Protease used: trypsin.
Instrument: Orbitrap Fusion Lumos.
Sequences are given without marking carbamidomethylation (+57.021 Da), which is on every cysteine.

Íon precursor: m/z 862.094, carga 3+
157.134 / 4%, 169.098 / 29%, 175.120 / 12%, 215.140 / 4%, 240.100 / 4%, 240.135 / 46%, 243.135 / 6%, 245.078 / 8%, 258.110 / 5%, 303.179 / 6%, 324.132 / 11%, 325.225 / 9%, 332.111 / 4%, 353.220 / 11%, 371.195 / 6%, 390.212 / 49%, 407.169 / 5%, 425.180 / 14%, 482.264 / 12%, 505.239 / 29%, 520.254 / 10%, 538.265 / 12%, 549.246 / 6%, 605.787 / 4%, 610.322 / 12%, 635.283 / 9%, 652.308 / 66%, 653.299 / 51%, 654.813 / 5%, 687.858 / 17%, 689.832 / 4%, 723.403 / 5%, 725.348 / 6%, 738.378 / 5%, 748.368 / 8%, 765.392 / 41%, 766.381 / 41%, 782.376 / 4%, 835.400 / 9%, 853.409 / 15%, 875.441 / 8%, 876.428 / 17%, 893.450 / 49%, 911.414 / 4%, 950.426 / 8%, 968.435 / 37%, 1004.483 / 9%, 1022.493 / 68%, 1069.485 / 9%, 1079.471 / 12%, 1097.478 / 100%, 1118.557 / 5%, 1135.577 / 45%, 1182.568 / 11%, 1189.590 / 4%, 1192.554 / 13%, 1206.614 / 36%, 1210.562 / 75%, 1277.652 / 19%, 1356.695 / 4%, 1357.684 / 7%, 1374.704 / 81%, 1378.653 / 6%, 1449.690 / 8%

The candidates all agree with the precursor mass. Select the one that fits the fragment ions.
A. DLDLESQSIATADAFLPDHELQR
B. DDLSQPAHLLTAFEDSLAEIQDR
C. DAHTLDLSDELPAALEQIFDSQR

C
Matched ions (b and y): 2 for A, 1 for B and 28 for C.

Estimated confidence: almost certain, 99%
Peak labels:
- 175.120: y1+
- 303.179: y2+
- 390.212: y3+
- 505.239: y4+
- 652.308: y5+
- 765.392: y6+
- 893.450: y7+
- 1022.493: y8+
- 1135.577: y9+
- 1206.614: y10+
- 1277.652: y11+
- 1374.704: y12+
- 687.858: y12++
- 324.132: b3+
- 425.180: b4+
- 538.265: b5+
- 653.299: b6+
- 766.381: b7+
- 853.409: b8+
- 968.435: b9+
- 1097.478: b10+
- 549.246: b10++
- 1210.562: b11+
- 605.787: b11++
- 1378.653: b13+
- 689.832: b13++
- 1449.690: b14+
- 725.348: b14++
- 875.441: y7-H2O+
- 876.428: y7-NH3+
- 1004.483: y8-H2O+
- 1118.557: y9-NH3+
- 1189.590: y10-NH3+
- 1356.695: y12-H2O+
- 1357.684: y12-NH3+
- 407.169: b4-H2O+
- 520.254: b5-H2O+
- 635.283: b6-H2O+
- 748.368: b7-H2O+
- 835.400: b8-H2O+
- 950.426: b9-H2O+
- 1079.471: b10-H2O+
- 1192.554: b11-H2O+
- 738.378: a7+
- 1069.485: a10+
- 1182.568: a11+
- 169.098: internal PA
- 215.140: internal TL
- 240.100: internal EQ-H2O
- 240.135: internal PAA
- 243.135: internal EL
- 245.078: internal DE
- 258.110: internal EQ
- 332.111: internal SDE
- 353.220: internal LPAA
- 371.195: internal LEQ
- 482.264: internal PAALE
- 610.322: internal PAALEQ